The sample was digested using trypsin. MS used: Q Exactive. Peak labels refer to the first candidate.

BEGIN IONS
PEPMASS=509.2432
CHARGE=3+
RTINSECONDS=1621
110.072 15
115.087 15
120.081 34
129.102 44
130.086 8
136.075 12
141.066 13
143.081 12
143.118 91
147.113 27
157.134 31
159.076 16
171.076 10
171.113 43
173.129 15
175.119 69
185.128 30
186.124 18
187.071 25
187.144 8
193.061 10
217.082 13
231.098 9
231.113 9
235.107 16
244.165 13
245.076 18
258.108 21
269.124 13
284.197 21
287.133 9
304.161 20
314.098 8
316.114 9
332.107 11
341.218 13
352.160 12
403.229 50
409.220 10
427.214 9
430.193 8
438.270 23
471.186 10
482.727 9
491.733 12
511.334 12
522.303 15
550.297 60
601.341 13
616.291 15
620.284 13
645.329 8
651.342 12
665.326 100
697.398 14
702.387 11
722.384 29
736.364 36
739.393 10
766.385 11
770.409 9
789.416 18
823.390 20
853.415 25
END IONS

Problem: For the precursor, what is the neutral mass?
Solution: 1524.708 Da, calculated as (m/z − 1.00728) × 3.

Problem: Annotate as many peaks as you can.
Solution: 175.12 (y1), 304.16 (y2), 403.23 (y3), 550.30 (y4), 665.33 (y5), 736.36 (y6), 823.39 (y7), 616.29 (b6), 287.13 (y2-17), 129.10 (a2), 314.10 (internal EDS-18), 332.11 (internal EDS), 430.19 (internal GKED), 120.08 (Imm-F)

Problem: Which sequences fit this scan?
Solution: VGKEDSSSADFVER (prob. 99%)

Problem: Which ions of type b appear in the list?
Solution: b6.

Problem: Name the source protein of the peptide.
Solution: Sorting nexin-1 (SNX1, A0A671VPE9), residues 513 to 526.

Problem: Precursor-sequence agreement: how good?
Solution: The computed m/z is 509.2425; the error is therefore +1.4 ppm.

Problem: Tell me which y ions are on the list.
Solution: y1, y2, y3, y4, y5, y6 and y7.